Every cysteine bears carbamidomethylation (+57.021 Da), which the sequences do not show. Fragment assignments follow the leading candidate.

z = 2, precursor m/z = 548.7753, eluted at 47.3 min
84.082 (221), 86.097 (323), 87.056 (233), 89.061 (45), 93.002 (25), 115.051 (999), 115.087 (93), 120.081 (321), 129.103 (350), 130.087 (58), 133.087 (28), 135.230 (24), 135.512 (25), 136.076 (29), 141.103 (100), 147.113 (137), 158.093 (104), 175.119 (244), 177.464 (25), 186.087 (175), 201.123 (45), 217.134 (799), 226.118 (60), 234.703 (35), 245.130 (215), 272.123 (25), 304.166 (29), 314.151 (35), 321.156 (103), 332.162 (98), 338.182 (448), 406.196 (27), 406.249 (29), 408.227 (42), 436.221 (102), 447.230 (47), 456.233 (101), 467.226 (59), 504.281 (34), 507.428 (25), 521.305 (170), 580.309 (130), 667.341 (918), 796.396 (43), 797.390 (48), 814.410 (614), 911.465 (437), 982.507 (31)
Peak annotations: {"y1": 175.12, "y2": 338.18, "y3": 467.23, "y4": 580.31, "y5": 667.34, "y6": 814.41, "y7": 911.47, "y7²⁺": 456.23, "y8": 982.51, "b1": 115.05, "b2": 186.09, "y2-NH3": 321.16, "y6-H2O": 796.40, "y6-NH3": 797.39, "y7-H2O²⁺": 447.23, "a1": 87.06, "a2": 158.09, "internal-SL": 201.12, "internal-PF-CO": 217.13, "internal-PF": 245.13, "internal-PFS-H2O": 314.15, "internal-PFS": 332.16, "internal-LEY": 406.20, "Imm-L/I": 86.10, "Imm-F": 120.08, "Imm-Y": 136.08}
Top candidate: [+43.0058]-AAPFSLEYR (secure, 99%)
Mods: carbamylation on the N-terminus | Monoisotopic mass: 1095.5349 Da | Intensity explained: 80% | Protein's organism: Homo sapiens | Observed mass: 1095.536 Da | Residues the ladder does not order: none

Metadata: The specimen is from Homo sapiens. Sample details: material: lung tissue; clinical group: adjacent non-tumor lung; method: label-free LC-MS/MS, Q Exactive, basic reversed-phase fractionation; fraction: bRPLC fraction 05. The digest was prepared with trypsin. Ions fragmented via HCD.